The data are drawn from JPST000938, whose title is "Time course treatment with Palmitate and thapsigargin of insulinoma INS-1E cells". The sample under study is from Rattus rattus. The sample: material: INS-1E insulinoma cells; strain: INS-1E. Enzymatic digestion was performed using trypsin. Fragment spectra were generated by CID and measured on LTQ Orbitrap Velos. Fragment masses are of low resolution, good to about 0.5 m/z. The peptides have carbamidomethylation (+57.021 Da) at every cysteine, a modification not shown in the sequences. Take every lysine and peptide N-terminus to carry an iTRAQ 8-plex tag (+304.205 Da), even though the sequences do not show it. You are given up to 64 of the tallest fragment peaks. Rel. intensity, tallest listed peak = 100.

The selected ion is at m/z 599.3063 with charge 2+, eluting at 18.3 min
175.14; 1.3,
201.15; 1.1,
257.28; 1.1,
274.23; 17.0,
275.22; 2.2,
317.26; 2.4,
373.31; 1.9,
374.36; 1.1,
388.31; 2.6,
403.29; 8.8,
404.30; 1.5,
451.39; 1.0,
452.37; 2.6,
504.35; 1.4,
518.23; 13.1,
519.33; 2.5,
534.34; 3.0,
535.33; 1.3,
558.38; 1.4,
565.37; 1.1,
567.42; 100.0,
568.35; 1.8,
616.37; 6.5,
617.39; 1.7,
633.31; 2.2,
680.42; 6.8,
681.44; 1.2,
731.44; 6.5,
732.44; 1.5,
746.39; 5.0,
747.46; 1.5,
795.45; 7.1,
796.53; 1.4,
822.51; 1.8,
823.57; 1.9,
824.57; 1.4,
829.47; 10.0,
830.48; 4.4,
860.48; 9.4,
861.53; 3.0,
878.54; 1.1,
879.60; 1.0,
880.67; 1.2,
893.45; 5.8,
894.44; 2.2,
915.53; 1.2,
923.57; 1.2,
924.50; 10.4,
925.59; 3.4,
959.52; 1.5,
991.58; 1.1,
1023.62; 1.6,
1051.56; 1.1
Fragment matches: 274.23 [y2] | 317.26 [y5(2+)] | 403.29 [y3] | 404.30 [y3 13C] | 452.37 [b1] | 518.23 [y4] | 519.33 [y4 13C] | 616.37 [y5-17] | 617.39 [y5-17 13C] | 633.31 [y5] | 680.42 [b3] | 681.44 [b3 13C] | 746.39 [y6] | 747.46 [y6 13C] | 795.45 [b4] | 796.53 [b4 13C] | 924.50 [b5] | 925.59 [b5 13C]
Likeliest peptide: M(+15.99)IDDEVR, 99%
Modifications: oxidation on M1
Formula: C42[13C]7H84N13[15N]O18S
Precursor error: -2.8 ppm
Cleavages seen: 5 of 6
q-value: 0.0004
Source protein: AFG3 like matrix AAA peptidase subunit 2 (Afg3l2, F1LN92)